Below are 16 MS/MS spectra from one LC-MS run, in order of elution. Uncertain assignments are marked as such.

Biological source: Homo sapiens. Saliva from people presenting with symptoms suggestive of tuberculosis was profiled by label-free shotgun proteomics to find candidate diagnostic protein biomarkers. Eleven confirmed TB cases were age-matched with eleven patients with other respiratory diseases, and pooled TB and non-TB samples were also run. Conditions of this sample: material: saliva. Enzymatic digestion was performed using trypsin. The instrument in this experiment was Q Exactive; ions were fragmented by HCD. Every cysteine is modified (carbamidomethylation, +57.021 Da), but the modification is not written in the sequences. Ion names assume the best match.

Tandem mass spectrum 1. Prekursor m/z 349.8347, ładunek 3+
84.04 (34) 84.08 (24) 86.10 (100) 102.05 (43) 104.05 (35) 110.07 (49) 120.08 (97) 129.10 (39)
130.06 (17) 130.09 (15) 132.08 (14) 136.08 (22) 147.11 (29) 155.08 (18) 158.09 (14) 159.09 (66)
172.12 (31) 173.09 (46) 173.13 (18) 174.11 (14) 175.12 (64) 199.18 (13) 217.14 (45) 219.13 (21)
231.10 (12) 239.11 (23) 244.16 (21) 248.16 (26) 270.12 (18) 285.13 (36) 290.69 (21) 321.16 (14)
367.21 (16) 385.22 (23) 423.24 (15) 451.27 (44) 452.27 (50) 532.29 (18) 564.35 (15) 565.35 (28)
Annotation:
84.04: immonium E-H2O
84.08: immonium K-NH3
102.05: immonium E
110.07: immonium H
120.08: immonium F
129.10: y1-H2O
130.09: y1-NH3
147.11: y1
159.09: immonium W
173.09: a2
248.16: y2
367.21: y3-H2O
385.22: y3
532.29: y4
Peptide call: AEEWFHTK
Chance of being right: 0.85
Bonds covered: 4 of 7 | Source protein: Keratin, type I cytoskeletal 13 (KRT13, P13646)

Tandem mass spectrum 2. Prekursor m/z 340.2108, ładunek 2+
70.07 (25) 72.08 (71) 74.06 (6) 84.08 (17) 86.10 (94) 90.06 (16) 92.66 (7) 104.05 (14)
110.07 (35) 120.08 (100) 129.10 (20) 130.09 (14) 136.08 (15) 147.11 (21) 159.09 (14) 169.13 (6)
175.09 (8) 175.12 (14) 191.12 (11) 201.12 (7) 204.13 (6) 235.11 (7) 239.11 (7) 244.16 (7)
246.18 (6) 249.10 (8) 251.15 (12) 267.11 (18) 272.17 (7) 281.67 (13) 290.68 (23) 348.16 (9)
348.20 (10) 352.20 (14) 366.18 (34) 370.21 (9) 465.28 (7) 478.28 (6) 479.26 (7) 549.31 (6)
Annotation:
70.07: immonium P
72.08: immonium V
84.08: immonium K-NH3
129.10: y1-H2O
130.09: y1-NH3
147.11: y1
169.13: a2
244.16: y2
290.68: y6²⁺
Peptide call: VPAPAPK
Chance of being right: 0.40

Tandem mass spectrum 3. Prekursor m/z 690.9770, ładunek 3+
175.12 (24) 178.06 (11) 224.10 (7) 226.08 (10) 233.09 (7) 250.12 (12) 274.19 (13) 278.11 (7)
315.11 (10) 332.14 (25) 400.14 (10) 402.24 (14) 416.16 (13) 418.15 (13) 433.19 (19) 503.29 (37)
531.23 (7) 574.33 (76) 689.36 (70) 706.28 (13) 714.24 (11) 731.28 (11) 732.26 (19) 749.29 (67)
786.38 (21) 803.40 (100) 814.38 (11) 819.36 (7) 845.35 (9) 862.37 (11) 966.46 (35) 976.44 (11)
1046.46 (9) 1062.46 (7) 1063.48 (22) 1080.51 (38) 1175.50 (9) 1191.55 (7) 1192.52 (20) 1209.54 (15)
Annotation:
175.12: y1
250.12: int(NY-CO)
274.19: y2
278.11: int(NY)
315.11: b2-NH3
332.14: b2
402.24: y3
416.16: b3-NH3
433.19: b3
503.29: y4
574.33: y5
689.36: y6
731.28: b7-H2O
732.26: b7-NH3
749.29: b7
786.38: y7-NH3
803.40: y7
845.35: b8-NH3
862.37: b8
966.46: y8
1063.48: y9-NH3
1080.51: y9
1191.55: y10-H2O
1192.52: y10-NH3
1209.54: y10
Peptide call: CK[Carbamyl]TGSGDIENYNDATQVR
Chance of being right: 0.50
Also possible: [Carbamyl]-CKTGSGDIENYNDATQVR 0.40
Positional isomers that this scan does not fully resolve.

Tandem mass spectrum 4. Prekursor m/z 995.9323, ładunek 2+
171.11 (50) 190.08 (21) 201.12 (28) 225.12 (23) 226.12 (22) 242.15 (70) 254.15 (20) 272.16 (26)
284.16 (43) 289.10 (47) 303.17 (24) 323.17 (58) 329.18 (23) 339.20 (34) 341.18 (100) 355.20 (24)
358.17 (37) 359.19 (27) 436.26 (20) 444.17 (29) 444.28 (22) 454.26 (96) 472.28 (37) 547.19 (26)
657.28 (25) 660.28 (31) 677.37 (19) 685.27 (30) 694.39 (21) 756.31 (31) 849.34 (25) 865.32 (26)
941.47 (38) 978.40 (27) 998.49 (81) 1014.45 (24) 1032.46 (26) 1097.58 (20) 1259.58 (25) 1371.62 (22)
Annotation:
190.08: y3
225.12: b2-NH3
242.15: b2
303.17: y4
329.18: b3
660.28: y7-H2O
849.34: y10
Peptide call: LQSSSASYGGGFGGGSCQLGGG
Chance of being right: 0.60

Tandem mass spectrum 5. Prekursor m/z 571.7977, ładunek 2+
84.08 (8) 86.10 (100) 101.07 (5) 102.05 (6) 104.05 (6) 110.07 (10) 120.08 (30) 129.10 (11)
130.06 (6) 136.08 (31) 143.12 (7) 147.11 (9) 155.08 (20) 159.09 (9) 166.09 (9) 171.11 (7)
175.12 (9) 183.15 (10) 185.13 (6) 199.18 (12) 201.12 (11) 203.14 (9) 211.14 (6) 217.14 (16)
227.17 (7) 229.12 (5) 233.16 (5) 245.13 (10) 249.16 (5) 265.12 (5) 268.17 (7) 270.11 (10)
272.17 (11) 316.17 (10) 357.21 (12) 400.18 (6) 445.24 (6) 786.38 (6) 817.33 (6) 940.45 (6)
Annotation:
86.10: immonium L/I
101.07: immonium Q
104.05: immonium M
185.13: y2-H2O
203.14: y2
217.14: a2
245.13: b2
268.17: int(PGL)
270.11: int(DPG)
316.17: b3
357.21: y4
400.18: int(QGVD)
786.38: b8
940.45: b10
Peptide call: MLAAQGVDPGLA
Chance of being right: 0.55

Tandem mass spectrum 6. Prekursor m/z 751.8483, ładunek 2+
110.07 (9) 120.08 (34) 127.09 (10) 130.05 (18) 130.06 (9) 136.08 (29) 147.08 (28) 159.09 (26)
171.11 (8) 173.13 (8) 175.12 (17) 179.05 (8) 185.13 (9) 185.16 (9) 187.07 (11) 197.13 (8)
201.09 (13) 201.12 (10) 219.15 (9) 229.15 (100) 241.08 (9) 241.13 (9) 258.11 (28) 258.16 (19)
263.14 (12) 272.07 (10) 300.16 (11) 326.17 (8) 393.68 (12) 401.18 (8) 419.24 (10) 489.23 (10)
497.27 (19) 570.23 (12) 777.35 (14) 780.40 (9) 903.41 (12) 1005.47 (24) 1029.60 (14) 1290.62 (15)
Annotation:
130.05: y1-NH3
147.08: y1
258.11: y2-H2O
272.07: b2-NH3
570.23: b5-NH3
Peptide call: QCANLQAAIADAEQ
Chance of being right: 0.60

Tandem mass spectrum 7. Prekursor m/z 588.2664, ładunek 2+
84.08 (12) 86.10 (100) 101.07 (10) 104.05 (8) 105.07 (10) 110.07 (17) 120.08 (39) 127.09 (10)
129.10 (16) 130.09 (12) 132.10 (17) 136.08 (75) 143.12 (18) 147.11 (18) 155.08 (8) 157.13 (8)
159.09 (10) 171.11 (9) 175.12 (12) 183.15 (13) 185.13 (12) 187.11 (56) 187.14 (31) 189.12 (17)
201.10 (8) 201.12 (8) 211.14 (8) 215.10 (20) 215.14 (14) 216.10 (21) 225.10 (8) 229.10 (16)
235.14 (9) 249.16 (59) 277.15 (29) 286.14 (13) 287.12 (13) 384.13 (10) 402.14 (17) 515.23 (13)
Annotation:
86.10: immonium L/I
101.07: immonium Q
104.05: immonium M
132.10: y1
171.11: y2-H2O
187.11: a2
189.12: y2
215.10: b2
Peptide call: DVDDPMVSQGL
Chance of being right: 0.40

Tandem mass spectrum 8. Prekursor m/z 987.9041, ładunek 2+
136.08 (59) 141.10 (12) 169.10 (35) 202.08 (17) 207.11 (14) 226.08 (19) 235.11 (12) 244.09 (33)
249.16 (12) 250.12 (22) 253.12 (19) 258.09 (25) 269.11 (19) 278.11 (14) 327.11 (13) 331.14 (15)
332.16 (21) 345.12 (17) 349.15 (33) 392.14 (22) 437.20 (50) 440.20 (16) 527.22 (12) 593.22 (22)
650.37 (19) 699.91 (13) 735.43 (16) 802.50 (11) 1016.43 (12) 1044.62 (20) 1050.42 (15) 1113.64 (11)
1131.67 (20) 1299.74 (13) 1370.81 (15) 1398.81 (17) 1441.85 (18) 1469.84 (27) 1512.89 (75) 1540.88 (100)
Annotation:
136.08: immonium Y
202.08: b2
235.11: y2-H2O
253.12: y2
331.14: b3-H2O
349.15: b3
593.22: b5
1050.42: b9
Peptide call: NSFEDPCSLSVENENYA
Chance of being right: 0.90
Bonds covered: 5 of 16 | Source protein: Mucin-5B (MUC5B, Q9HC84)

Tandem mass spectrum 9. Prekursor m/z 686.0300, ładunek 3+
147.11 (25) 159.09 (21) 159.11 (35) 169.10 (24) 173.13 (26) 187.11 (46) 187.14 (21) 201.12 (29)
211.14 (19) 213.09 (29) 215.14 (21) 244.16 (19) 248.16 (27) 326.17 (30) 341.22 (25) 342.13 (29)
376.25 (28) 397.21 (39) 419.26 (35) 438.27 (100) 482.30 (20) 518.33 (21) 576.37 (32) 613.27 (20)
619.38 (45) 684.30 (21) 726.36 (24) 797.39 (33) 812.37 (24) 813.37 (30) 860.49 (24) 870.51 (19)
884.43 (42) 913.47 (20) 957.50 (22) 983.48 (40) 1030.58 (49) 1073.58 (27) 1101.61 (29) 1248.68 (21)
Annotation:
147.11: y1
159.11: a2
169.10: b2-H2O
187.11: b2
248.16: y2
342.13: int(PDE)
397.21: b4-H2O
419.26: y3
518.33: y4
619.38: y5
983.48: b9
1073.58: y9
Peptide call: VSLDVNHFAPDELTVK[Carbamyl]TK
Chance of being right: 0.80

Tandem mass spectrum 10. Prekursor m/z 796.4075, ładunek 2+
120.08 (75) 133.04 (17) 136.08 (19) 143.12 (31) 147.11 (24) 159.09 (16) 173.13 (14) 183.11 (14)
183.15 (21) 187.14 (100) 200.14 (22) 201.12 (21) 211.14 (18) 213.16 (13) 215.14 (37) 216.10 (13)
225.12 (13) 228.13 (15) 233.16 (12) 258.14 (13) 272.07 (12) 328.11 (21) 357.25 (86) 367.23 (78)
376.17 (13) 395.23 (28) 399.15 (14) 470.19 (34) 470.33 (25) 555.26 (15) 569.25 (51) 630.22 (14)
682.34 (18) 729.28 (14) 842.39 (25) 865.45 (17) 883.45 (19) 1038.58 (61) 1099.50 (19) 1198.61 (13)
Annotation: none
Peptide call: unassigned

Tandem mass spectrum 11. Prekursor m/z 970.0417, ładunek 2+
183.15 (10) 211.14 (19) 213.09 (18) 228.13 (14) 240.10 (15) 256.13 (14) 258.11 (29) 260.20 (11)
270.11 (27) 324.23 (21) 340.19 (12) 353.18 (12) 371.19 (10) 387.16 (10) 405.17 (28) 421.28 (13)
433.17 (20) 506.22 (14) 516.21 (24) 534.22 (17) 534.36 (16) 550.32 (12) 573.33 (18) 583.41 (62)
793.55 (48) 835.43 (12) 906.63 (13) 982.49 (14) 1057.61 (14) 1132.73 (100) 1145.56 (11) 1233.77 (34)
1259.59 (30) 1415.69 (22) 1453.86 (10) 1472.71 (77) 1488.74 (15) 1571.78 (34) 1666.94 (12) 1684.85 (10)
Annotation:
256.13: b3-H2O
260.20: y2
270.11: int(PDG)
324.23: int(LPL)
340.19: int(PEL)
353.18: b4-H2O
371.19: b4
421.28: int(LPLP)
433.17: int(PDGY)
534.22: int(PDGYT)
534.36: int(PLPLI)
550.32: int(PELPL)
583.41: y5
793.55: y7
906.63: y8
1132.73: y10
1233.77: y11
1453.86: y13
Peptide call: ATTPDGYTPELPLPLIIK
Chance of being right: 0.90
Bonds covered: 8 of 17 | Source protein: Desmocollin-2 (DSC2, Q02487)

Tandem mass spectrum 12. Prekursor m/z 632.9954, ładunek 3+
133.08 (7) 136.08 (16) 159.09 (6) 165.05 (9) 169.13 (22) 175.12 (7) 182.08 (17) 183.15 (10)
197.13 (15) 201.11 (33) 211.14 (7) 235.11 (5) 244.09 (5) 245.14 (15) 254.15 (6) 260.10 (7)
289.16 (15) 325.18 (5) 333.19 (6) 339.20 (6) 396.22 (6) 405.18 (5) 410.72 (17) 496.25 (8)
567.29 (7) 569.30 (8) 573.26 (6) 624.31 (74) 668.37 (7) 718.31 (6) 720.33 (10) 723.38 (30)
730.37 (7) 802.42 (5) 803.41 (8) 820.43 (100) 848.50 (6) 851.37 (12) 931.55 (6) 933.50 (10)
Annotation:
169.13: int(PV-CO)
183.15: int(LP-CO)
197.13: int(PV)
211.14: int(LP)
254.15: int(PVG)
405.18: int(QEF)
410.72: y8²⁺
573.26: b5
624.31: y6
720.33: b6
723.38: y7
802.42: y8-H2O
820.43: y8
851.37: b7
933.50: y9
Peptide call: LAMQEFMILPVGASS[Formyl]FK
Chance of being right: 0.20
Also possible: LAMQEFMILPVGAS[Formyl]SFK 0.20
Positional isomers that this scan does not fully resolve.

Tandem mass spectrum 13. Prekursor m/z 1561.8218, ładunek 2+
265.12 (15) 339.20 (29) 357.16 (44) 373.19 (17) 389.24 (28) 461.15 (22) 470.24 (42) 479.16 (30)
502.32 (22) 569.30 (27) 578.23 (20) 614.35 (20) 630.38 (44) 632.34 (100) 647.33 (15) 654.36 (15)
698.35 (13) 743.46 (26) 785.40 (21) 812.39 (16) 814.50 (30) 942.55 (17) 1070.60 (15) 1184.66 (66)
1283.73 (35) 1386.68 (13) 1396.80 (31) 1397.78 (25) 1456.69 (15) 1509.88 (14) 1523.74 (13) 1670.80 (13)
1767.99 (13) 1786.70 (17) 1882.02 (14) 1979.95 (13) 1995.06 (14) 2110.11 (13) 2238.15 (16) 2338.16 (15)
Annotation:
357.16: int(PVC)
373.19: int(VCL)
389.24: y3
470.24: int(PVCL)
502.32: y4
569.30: int(PVCLV)
630.38: y5
743.46: y6
785.40: b7
814.50: y7
942.55: y8
1070.60: y9
1184.66: y10
1283.73: y11
1396.80: y12
1509.88: y13
1995.06: y17
2238.15: y19
Peptide call: MLAPVCLVENNNEQLLVNQQAIQILEK isolated at M+1
Chance of being right: 0.45
Also possible: MLAPVCLVENNNEQ[Deamidated]LLVNQQAIQILEK 0.25; MLAPVCLVENNN[Deamidated]EQLLVNQQAIQILEK 0.10; MLAPVCLVEN[Deamidated]NNEQLLVNQQAIQILEK 0.05
Source protein: Guanylate-binding protein 6 (GBP6, Q6ZN66)

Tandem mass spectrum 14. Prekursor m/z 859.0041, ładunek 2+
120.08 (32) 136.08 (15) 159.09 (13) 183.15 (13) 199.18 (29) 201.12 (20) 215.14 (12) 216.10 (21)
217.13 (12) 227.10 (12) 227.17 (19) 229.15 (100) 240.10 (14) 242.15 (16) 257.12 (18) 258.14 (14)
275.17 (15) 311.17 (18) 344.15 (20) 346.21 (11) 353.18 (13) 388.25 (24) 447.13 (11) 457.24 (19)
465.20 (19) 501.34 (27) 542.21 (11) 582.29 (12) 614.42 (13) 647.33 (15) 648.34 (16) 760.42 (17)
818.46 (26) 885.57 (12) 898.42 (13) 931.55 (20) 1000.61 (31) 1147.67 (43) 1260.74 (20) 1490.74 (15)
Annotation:
120.08: immonium F
201.12: b2
258.14: y2-NH3
275.17: y2
311.17: b3-H2O
344.15: int(SQQ)
388.25: y3
457.24: b4
501.34: y4
614.42: y5
885.57: y8
1000.61: y9
1147.67: y10
1260.74: y11
Peptide call: LSQQLFDSALLLLQK
Chance of being right: 0.90
Bonds covered: 9 of 14 | Source protein: BPI fold-containing family B member 2 (BPIFB2, Q8N4F0)

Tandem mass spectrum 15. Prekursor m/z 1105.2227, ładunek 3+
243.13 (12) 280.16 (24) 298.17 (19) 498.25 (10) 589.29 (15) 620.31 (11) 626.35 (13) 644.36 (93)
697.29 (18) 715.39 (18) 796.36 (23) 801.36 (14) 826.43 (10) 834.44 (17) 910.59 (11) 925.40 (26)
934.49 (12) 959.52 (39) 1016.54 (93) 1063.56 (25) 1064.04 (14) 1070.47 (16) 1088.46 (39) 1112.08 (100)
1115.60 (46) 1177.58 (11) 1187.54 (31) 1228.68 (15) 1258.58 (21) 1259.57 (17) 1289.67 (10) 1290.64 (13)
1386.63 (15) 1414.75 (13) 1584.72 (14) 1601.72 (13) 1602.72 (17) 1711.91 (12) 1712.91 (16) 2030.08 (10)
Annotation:
280.16: int(TPV-H2O)
298.17: int(TPV)
498.25: int(PGITE)
626.35: y6-H2O
644.36: y6
697.29: b6
715.39: y7
796.36: b7
801.36: b14²⁺
925.40: b8
959.52: y9
1016.54: y10
1063.56: y20²⁺
1070.47: b9-H2O
1088.46: b9
1115.60: y11
1177.58: b21²⁺
1187.54: b10
1228.68: y12
1258.58: b11
1290.64: b23-H2O²⁺
1386.63: b12
1414.75: y13
1601.72: b14
1602.72: b14 M+1
1711.91: y16
1712.91: y16 M+1
Peptide call: EALDHMVEYVAQNTPVTWLVGPFAPGITEK isolated at M+1
Chance of being right: 0.85
Bonds covered: 15 of 29 | Source protein: Perilipin-3 (PLIN3, O60664)

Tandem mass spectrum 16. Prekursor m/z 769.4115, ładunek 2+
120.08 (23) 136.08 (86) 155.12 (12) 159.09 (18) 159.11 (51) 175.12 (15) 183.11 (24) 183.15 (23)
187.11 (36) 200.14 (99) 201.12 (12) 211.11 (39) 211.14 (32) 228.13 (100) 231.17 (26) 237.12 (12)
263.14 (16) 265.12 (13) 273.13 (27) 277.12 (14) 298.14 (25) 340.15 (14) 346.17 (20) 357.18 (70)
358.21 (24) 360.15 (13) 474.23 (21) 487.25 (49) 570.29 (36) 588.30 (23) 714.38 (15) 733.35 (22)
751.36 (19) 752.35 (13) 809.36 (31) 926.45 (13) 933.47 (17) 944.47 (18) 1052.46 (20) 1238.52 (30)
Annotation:
120.08: immonium F
136.08: immonium Y
159.11: int(SV-CO)
183.11: int(LS-H2O)
183.15: int(PL-CO)
187.11: int(SV)
200.14: a2
201.12: int(LS)
211.11: b2-NH3
211.14: int(PL)
228.13: b2
231.17: y2
237.12: int(TY-CO)
265.12: int(TY)
277.12: int(FE)
340.15: b3-NH3
357.18: b3
358.21: int(PLF)
487.25: int(EPLF)
588.30: int(PLFET)
714.38: b6
751.36: int(PLFETY)
926.45: b8-H2O
944.47: b8
Peptide call: NLEPLFETYLSVL
Chance of being right: 0.85
Bonds covered: 5 of 12 | Source protein: Keratin, type II cytoskeletal 4 (KRT4, P19013)